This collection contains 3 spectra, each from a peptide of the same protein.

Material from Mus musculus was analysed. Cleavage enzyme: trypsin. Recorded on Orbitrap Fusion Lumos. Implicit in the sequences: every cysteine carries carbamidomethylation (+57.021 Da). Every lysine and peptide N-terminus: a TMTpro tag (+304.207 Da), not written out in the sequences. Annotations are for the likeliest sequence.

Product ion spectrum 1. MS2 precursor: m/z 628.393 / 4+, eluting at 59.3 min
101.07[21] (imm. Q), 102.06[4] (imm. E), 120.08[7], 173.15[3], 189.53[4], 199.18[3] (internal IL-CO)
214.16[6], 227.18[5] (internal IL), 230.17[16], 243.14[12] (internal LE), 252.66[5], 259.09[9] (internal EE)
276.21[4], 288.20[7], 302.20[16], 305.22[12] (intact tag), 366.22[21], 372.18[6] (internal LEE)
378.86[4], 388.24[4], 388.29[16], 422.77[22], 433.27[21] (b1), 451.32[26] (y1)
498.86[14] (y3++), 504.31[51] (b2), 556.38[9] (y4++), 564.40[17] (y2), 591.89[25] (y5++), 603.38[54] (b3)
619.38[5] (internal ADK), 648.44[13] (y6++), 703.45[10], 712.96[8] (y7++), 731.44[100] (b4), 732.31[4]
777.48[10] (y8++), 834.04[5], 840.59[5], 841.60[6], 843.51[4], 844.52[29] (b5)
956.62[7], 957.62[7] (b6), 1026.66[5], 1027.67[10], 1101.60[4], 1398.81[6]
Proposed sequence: QAVQILEELADKLK
Reliability: firm

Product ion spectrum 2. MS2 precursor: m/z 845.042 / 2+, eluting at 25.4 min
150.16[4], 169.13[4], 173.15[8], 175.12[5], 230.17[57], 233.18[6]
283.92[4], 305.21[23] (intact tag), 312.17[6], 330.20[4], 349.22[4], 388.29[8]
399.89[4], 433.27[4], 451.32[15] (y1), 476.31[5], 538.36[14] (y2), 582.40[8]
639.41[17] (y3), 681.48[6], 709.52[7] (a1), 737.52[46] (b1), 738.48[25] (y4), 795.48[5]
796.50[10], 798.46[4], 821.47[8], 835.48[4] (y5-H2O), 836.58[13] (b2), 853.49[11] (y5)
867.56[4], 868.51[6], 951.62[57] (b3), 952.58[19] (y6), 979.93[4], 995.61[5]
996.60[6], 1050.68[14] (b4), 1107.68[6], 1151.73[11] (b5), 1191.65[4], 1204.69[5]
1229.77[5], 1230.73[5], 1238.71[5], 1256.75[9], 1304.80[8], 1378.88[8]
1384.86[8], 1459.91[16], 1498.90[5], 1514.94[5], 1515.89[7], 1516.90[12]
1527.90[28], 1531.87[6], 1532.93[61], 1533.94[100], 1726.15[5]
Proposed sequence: KVDVTSK
Reliability: firm

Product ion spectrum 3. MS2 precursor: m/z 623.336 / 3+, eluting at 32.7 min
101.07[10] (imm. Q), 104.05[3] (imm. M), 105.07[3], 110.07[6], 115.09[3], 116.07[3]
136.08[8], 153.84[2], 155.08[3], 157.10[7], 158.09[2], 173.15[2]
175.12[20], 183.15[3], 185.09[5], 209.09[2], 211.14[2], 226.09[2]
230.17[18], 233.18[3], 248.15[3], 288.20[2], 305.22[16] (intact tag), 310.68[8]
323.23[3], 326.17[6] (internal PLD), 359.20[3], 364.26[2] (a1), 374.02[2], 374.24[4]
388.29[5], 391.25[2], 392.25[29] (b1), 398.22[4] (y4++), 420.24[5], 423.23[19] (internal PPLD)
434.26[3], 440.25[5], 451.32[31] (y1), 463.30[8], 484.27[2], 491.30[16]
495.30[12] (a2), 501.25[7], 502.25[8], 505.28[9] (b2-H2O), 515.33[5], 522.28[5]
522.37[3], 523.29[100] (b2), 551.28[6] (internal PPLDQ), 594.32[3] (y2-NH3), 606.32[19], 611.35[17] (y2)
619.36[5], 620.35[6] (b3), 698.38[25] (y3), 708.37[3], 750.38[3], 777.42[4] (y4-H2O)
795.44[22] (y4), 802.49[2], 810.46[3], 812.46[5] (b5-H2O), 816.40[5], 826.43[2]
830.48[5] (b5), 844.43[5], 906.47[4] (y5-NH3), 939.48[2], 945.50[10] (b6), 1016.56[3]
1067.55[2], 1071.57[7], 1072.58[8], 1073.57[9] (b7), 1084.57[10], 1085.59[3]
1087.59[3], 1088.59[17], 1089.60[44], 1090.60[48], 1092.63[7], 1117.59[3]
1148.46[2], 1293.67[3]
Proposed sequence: SMPPLDQPSCK
Reliability: firm

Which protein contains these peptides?
Endophilin-A2 (Sh3gl1, Q62419).

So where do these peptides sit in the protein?
KVDVTSK (39-45), QAVQILEELADKLK (228-241), SMPPLDQPSCK (302-312).

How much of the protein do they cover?
Out of 368 residues, 32; that is 9%.